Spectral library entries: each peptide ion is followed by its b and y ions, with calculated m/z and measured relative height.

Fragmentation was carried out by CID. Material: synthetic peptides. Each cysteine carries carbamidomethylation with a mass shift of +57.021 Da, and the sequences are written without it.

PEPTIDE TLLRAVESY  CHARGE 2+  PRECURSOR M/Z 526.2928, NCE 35
783.472, 1000 b7
654.430, 790 b6
837.446, 690 y7
269.113, 610 y2
870.504, 550 b8
182.081, 340 y1
398.156, 300 y3
215.139, 210 b2
435.756, 180 b8++
484.324, 180 b4
724.362, 140 y6
497.224, 100 y4
555.361, 100 b5
328.223, 60 b3
362.685, 40 y6++
568.261, 40 y5
392.240, 30 b7++
419.227, 20 y7++
475.769, 20 y8++
242.666, 10 b4++

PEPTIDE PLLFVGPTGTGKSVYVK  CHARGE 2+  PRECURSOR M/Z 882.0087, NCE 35
1193.652, 1000 y12
1136.631, 500 y11
776.940, 314 y15++
1292.721, 291 y13
471.297, 256 b4
720.398, 244 y14++
570.365, 209 b5
324.228, 174 b3
627.386, 128 b6
808.956, 128 b16++
1354.773, 116 b14
409.245, 93 y3
628.356, 81 b13++
595.345, 70 y5
646.864, 70 y13++
833.482, 70 y16++
938.531, 70 y9
1439.789, 70 y14
1517.836, 70 b15
759.422, 58 b15++
780.461, 58 y7
825.487, 58 b8
597.330, 35 y12++
983.556, 35 b10
1168.672, 35 b12
1616.905, 35 b16
508.313, 23 y4
568.819, 23 y11++
723.440, 23 y6
1255.704, 23 b13
677.890, 12 b14++
724.439, 12 b7
1039.578, 12 y10
1040.578, 12 b11
1552.873, 12 y15

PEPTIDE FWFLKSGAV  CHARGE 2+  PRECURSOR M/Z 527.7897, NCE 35
721.424, 1000 y7
334.155, 580 b2
722.402, 340 b5
574.356, 210 y6
481.223, 130 b3
461.272, 120 y5
594.307, 80 b4
469.250, 70 b8++
937.493, 60 b8
454.255, 50 y8++
333.177, 30 y4
809.434, 20 b6
907.504, 10 y8

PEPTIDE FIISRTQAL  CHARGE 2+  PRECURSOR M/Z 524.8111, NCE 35
788.462, 1000 y7
261.160, 370 b2
675.378, 320 y6
459.264, 310 b8++
394.735, 210 y7++
846.483, 200 b7
203.139, 80 y2
374.244, 80 b3
451.277, 80 y8++
588.346, 70 y5
617.377, 70 b5
917.520, 70 b8
423.745, 40 b7++
432.245, 40 y4
718.425, 40 b6
461.276, 30 b4
331.198, 20 y3
901.547, 10 y8

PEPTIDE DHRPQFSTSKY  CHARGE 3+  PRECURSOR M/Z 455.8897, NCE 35
430.711, 1000 y7++
592.794, 453 b10++
557.288, 264 y9++
434.707, 245 b7++
182.081, 170 y1
528.747, 170 b9++
391.191, 151 b6++
253.093, 132 b2
585.288, 132 y5
479.237, 113 y8++
409.194, 94 b3
506.247, 94 b4
317.656, 76 b5++
498.256, 76 y4
634.306, 76 b5
397.208, 57 y3
485.230, 38 b8++
732.356, 38 y6
781.374, 38 b6
1056.486, 38 b9
625.817, 19 y10++
969.454, 19 b8

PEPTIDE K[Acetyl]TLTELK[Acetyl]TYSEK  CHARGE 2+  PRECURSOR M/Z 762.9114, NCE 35
1140.578, 1000 y9
1253.662, 860 y10
627.298, 830 y5
910.488, 710 y7
797.404, 670 y6
1039.531, 670 y8
526.251, 330 y4
363.187, 300 y3
898.524, 230 b7
385.245, 210 b3
272.160, 170 b2
1162.635, 160 b9
728.419, 140 b6
615.335, 130 b5
486.292, 110 b4
999.572, 110 b8
1354.710, 100 y11
1249.667, 50 b10
1378.710, 50 b11
276.155, 30 y2
364.713, 10 b6++
570.793, 10 y9++

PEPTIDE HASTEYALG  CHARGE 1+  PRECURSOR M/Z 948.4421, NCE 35
873.410, 1000 b8
760.326, 470 b7
689.289, 180 b6
526.226, 70 b5
552.266, 30 y5
653.314, 20 y6
740.346, 20 y7

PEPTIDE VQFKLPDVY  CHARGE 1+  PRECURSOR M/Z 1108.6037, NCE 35
927.530, 1000 b8
616.382, 930 b5
503.298, 210 b4
881.477, 160 y7
828.461, 150 b7
734.408, 110 y6
606.313, 90 y5
375.203, 60 b3
493.229, 40 y4
713.434, 30 b6

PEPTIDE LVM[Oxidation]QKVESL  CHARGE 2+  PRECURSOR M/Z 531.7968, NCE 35
425.721, 1000 y7++
850.434, 890 y7
844.460, 590 b7
466.250, 440 b8++
219.134, 330 y2
703.398, 280 y6
715.417, 240 b6
213.160, 210 b2
360.195, 170 b3
475.255, 160 y8++
575.340, 130 y5
616.349, 90 b5
931.492, 90 b8
488.254, 80 b4
422.733, 70 b7++
348.177, 60 y3
447.245, 40 y4
949.502, 40 y8

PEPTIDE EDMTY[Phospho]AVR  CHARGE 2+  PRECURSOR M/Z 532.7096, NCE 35
345.224, 1000 y3
588.254, 470 y4
689.302, 450 y5
410.675, 430 y6++
274.187, 120 y2
175.119, 110 y1
820.342, 90 y6
468.188, 80 y7++
376.117, 60 b3
245.077, 40 b2
477.165, 30 b4
890.300, 30 b7
720.195, 20 b5
935.369, 20 y7
791.232, 10 b6

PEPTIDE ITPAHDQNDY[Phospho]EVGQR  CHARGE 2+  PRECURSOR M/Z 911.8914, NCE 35
804.826, 1000 y13++
720.781, 180 y11++
831.340, 120 y6
1303.495, 100 y10
756.299, 90 y12++
855.349, 50 y14++
1060.410, 50 y8
360.199, 40 y3
459.267, 40 y4
992.443, 40 b9
1440.554, 40 y11
520.288, 30 b5
1463.584, 30 b12
635.315, 20 b6
946.367, 20 y7
588.310, 10 y5
618.240, 10 b10++
652.251, 10 y10++
877.416, 10 b8
1364.516, 10 b11
1608.644, 10 y13

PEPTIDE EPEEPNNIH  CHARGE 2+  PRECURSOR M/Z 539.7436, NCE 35
594.299, 1000 y5
723.342, 80 y6
297.653, 60 y5++
383.204, 40 y3
497.247, 40 y4
269.161, 30 y2
426.696, 30 y7++
852.385, 30 y7
475.222, 20 y8++
485.188, 20 b4
696.284, 10 b6
923.411, 10 b8

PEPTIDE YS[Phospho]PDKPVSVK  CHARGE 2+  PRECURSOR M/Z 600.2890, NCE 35
543.149, 1000 b4
435.258, 240 y8++
529.334, 190 y5
869.509, 170 y8
657.429, 140 y6
331.069, 90 b2
333.213, 50 y3
518.757, 50 y9++
671.244, 40 b5
1053.465, 30 b9
246.181, 20 y2
527.236, 20 b9++
772.456, 20 y7
867.365, 20 b7
386.732, 10 y7++

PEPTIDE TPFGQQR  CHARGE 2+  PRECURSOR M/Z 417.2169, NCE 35
366.693, 1000 y6++
318.167, 617 y5++
635.326, 532 y5
488.258, 415 y4
199.108, 170 b2
346.176, 96 b3
431.236, 85 y3
303.178, 53 y2
175.119, 32 y1
732.379, 32 y6
403.198, 21 b4
531.256, 21 b5